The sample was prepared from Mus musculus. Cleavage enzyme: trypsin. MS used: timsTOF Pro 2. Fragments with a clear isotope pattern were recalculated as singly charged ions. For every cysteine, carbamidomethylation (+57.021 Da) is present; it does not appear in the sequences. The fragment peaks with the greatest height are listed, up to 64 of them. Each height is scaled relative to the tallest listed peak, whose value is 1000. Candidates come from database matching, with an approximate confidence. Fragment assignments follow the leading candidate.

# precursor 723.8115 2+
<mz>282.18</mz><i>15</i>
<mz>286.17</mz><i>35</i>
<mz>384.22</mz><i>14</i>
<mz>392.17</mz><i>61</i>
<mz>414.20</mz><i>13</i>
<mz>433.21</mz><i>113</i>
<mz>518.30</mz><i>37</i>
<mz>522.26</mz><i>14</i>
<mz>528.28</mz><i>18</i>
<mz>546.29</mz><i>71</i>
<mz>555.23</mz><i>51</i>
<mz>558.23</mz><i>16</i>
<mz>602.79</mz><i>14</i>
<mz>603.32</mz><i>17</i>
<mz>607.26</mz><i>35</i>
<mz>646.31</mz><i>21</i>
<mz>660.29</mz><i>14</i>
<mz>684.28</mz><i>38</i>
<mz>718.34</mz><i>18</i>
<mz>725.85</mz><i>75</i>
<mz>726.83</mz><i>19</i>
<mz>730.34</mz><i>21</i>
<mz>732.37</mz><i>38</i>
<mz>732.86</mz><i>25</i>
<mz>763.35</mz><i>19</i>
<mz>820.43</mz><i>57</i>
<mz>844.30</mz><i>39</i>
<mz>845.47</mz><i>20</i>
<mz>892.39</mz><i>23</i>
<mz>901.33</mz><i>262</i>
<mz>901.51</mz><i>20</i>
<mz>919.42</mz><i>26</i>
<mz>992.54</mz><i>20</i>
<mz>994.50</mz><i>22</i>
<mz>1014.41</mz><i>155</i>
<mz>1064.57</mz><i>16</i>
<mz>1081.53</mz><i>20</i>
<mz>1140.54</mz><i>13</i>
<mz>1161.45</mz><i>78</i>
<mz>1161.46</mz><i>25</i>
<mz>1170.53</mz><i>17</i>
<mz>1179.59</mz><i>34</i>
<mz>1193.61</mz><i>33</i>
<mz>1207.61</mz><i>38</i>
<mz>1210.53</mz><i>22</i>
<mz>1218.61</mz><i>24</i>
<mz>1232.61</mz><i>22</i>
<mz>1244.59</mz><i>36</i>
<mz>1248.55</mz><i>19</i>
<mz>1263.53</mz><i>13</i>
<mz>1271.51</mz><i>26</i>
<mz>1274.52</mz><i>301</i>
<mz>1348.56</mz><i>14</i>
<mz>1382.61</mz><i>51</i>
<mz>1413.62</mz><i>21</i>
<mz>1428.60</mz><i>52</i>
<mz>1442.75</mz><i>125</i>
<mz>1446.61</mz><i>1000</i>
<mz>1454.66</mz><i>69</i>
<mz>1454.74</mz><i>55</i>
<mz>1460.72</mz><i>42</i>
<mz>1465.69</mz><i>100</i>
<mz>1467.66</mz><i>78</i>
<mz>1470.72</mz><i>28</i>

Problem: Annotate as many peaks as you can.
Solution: 392.17 -> y3; 555.23 -> y4; 684.28 -> y5; 844.30 -> y6; 901.33 -> y7; 1014.41 -> y8; 1161.45 -> y9; 1274.52 -> y10; 286.17 -> b3; 433.21 -> b4; 546.29 -> b5; 603.32 -> b6; 763.35 -> b7; 892.39 -> b8; 1210.53 -> y10-CH4SO; 528.28 -> b5-H2O; 518.30 -> a5; 1446.61 -> precursor

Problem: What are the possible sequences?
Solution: TALM(ox)LGCEYGCR (confidence 99%)

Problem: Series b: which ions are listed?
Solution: b3, b4, b5, b6, b7 and b8.

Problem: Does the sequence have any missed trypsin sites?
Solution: There are none.